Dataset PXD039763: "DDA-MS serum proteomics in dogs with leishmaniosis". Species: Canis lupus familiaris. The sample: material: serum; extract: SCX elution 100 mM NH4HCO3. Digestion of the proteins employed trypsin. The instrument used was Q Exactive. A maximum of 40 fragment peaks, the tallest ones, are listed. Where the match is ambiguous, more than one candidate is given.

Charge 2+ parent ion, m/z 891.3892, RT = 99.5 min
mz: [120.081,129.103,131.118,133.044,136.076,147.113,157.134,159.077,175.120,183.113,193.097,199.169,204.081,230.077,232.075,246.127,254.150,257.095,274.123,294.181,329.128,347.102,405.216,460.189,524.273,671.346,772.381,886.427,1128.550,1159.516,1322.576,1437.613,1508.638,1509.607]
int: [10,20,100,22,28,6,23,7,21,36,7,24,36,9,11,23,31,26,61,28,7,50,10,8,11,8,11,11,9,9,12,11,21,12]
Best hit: LC[+57.0215]ADYSE[+57.0215]NTFTEFK - 0.75
Observed mass: 1780.764 Da
Assigned peaks: y1 147.113 | y2 294.181 | y4 524.273 | y5 671.346 | y6 772.381 | y7 886.427 | y9 1159.516 | y10 1322.576 | y11 1437.613 | y12 1508.638 | b2 274.123 | b4 460.189 | y1-H2O 129.103 | y3-H2O 405.216 | a2 246.127 | int. C[+57.0215]AD 347.102 | imm. F 120.081 | imm. C(cam) 133.044 | imm. Y 136.076